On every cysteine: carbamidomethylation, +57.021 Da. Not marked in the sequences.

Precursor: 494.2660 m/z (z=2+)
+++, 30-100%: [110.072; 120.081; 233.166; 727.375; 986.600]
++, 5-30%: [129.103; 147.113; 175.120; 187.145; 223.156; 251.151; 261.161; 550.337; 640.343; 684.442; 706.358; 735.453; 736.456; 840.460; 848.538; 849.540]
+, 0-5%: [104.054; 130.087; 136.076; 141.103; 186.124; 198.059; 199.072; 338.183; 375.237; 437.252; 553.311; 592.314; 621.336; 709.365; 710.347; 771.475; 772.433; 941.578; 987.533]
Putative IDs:
#1 FISSSYKR (confidence 98%)
Calculated mass: 986.5185 Da | Intensity explained: 47% | Cleavages seen: 5 of 7 | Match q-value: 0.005 | Source protein: ATP-dependent RNA helicase DDX54 (Ddx54, Q8K4L0) | Species: Mus musculus | Neutral mass: 986.517 Da
Fragment matches:
y1 175.120
y4 553.311
y5 640.343
y6 727.375
y7 840.460
b2 261.161
y6-H2O 709.365
y6-NH3 710.347
a2 233.166
precursor 987.533
imm F 120.081
imm Y 136.076

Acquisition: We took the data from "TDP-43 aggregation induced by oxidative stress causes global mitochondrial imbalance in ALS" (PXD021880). Sample organism: Mus musculus. Proteins were subjected to digestion with trypsin. The measurements were made on Q Exactive HF. The peak lists were processed by MaxQuant, which moves fragments of known charge to their 1+ m/z.